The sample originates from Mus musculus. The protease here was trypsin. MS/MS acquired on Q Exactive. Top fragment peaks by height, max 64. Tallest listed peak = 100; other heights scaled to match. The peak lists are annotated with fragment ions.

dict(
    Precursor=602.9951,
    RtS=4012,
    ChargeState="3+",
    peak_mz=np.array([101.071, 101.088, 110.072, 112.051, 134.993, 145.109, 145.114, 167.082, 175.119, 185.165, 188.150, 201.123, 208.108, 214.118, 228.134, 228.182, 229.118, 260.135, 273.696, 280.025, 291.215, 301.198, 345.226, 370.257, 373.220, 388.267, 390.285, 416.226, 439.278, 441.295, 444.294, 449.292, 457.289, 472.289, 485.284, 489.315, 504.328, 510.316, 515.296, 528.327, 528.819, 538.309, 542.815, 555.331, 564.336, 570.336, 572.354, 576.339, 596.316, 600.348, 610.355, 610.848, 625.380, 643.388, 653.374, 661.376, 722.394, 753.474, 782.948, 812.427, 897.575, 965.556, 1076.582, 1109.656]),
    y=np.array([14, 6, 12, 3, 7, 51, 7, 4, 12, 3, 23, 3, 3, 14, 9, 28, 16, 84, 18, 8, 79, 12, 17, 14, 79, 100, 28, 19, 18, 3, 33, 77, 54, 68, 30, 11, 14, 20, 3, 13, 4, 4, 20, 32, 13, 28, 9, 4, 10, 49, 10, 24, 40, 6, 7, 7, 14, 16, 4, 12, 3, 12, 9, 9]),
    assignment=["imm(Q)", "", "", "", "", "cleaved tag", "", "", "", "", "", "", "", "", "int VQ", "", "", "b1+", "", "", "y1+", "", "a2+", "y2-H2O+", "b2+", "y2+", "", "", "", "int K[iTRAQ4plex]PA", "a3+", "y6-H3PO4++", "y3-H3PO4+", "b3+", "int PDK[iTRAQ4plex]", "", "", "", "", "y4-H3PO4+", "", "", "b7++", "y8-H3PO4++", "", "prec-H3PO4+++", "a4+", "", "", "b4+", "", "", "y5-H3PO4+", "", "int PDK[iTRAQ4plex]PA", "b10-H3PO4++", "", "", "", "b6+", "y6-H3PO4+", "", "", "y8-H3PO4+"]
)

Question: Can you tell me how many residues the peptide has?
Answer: Length: 12 residues.

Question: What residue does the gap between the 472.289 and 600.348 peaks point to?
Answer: The separation is 128.059, consistent with glutamine (Q) at residue mass 128.059.

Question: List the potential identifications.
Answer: [iTRAQ4plex]-DLVQPDK[iTRAQ4plex]PAS[Phospho]PK[iTRAQ4plex]
Est. probability: 0.99

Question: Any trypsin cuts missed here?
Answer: Missed cleavages: none.

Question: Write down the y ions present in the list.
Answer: y1 and y2.

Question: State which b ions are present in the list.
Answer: b1, b2, b3, b4, b6 and b7.

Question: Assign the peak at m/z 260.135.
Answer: The peak at m/z 260.135 belongs to b1+, i.e. the first residue (D), charge 1+.